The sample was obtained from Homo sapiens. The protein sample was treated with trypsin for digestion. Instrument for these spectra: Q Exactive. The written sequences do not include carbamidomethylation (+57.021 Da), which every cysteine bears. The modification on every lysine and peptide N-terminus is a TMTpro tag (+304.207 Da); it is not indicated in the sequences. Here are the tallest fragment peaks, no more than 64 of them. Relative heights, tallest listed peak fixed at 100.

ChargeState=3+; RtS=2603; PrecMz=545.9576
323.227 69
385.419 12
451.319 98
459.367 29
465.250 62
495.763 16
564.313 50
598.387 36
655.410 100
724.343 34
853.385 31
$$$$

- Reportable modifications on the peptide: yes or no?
  Negative.

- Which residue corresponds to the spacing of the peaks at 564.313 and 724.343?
  The spacing of 160.030 matches cysteine (C) with carbamidomethylation, whose residue mass is 160.031.

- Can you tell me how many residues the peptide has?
  Number of residues: 8.

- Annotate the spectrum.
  {"451.319": "y1", "598.387": "y2", "655.410": "y3", "564.313": "b2", "724.343": "b3", "853.385": "b4"}

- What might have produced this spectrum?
  CVCEQGFK
Est. probability: 0.90

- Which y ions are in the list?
  y1, y2 and y3.

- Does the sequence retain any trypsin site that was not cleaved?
  None.